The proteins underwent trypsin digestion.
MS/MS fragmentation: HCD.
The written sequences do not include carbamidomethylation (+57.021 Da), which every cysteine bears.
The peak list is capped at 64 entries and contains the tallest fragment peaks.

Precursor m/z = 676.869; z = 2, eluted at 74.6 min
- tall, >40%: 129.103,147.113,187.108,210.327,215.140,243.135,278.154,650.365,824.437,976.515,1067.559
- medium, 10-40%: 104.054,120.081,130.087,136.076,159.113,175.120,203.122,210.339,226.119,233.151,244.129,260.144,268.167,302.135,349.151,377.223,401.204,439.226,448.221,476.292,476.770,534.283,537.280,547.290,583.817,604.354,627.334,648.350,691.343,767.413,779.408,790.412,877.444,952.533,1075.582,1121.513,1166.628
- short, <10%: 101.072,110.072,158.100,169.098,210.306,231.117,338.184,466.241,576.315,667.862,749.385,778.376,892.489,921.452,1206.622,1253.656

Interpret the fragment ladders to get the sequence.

In neutral form, the 2+ precursor at m/z 676.869 has a mass of 1351.723 Da.

Reading from the C-terminal end, the y series starts at water plus a proton (19.018):
y1 147.113: +128.095 = K
y2 278.154: +131.041 = M
y3 377.223: +99.069 = V
y4 476.292: +99.069 = V
y5 604.354: +128.062 = Q
y6 767.413: +163.059 = Y
y7 824.437: +57.024 = G
y8 952.533: +128.096 = K
y9 1067.559: +115.026 = D
y10 1166.628: +99.069 = V
y11 1253.656: +87.028 = S
From the last y ion to the intact peptide (MH+): 99.07 = V

b ions read from the N-terminal end; the starting point is a proton (1.007):
b2 187.108: +186.101 = maybe S + V; order not shown
b4 401.204: +214.096 = maybe D + V; order not shown
b 749.385: +348.181 = a gap that this step does not resolve
b 877.444: +128.059 = Q
b 976.515: +99.071 = V
b 1075.582: +99.067 = V
b 1206.622: +131.040 = M
The gap from the last b ion to the whole peptide (MH+, less water) is 128.10, which corresponds to K

The peptide VSVDKGYQVVMK is the match, with a theoretical mass of 1351.717 Da.

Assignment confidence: very strong, 99%
Matched peaks: 129.103 -> y1-H2O; 824.437 -> y7; 278.154 -> y2; 147.113 -> y1; 187.108 -> b2; 1067.559 -> y9; 976.515 -> b9; 377.223 -> y3; 159.113 -> a2; 877.444 -> b8; 203.122 -> internal-VM-CO; 952.533 -> y8; 627.334 -> y11^2+; 130.087 -> y1-NH3; 244.129 -> internal-DK; 104.054 -> immonium M; 268.167 -> b3-H2O; 401.204 -> b4; 1075.582 -> b10; 136.076 -> immonium Y; 583.817 -> y10^2+; 448.221 -> internal-GYQV; 476.292 -> y4; 767.413 -> y6; 1166.628 -> y10; 349.151 -> internal-GYQ; 302.135 -> internal-SVD; 260.144 -> y2-H2O; 534.283 -> y9^2+; 476.770 -> y8^2+; 604.354 -> y5; 439.226 -> b8^2+; 749.385 -> b7; 1253.656 -> y11; 667.862 -> p-H2O^2+; 101.072 -> immonium Q; 1206.622 -> b11; 231.117 -> internal-VM; 169.098 -> b2-H2O